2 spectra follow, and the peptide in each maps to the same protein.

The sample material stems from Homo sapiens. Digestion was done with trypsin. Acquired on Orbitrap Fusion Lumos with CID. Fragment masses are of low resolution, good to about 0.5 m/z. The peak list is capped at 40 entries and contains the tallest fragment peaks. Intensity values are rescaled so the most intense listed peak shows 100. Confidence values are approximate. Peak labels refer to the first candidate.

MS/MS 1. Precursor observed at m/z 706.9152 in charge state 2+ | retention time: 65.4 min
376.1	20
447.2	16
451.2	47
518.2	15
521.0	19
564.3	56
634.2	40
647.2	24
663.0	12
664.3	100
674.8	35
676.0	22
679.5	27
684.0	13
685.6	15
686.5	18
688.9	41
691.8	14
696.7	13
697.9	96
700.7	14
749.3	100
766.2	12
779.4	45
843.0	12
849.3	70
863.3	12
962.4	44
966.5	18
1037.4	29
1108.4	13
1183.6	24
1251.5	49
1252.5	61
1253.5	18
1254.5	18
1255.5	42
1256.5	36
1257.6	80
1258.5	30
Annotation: 451.2 y1 +K(+304.21), 564.3 y2 +L, 679.5 y3 +D, 966.5 y6 +AES, 1037.4 y7 +A, 376.1 b1 +(+304.21)-A, 447.2 b2 +A, 518.2 b3 +A, 647.2 b4 +E, 849.3 b6 +SD, 962.4 b7 +L, 697.9 parent-H2O 2+
Putative peptide: (+304.21)-AAAESDLK(+304.21)
Match confidence: confident

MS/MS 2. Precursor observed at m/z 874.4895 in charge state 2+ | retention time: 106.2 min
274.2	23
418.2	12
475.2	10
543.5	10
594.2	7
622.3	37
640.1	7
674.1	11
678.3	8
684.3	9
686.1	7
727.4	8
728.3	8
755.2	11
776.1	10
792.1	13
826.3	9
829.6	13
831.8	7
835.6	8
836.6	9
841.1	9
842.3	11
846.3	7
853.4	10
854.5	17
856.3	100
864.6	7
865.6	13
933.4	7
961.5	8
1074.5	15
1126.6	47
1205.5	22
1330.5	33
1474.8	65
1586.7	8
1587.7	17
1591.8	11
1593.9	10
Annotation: 274.2 y2 +VR, 543.5 y5 +PGD, 674.1 y6 +M, 1126.6 y10, 1330.5 y12 +GF, 418.2 b1 +(+304.21)-L, 475.2 b2 +G, 622.3 b3 +F, 961.5 b6 +PEI, 1074.5 b7 +I, 1205.5 b8 +M, 1474.8 b11 +PGD, 594.2 a3, 933.4 a6, 865.6 parent-H2O 2+
Putative peptide: (+304.21)-LGFPEIIMPGDVR
Match confidence: confident

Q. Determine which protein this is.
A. Dedicator of cytokinesis protein 2 (DOCK2, Q92608).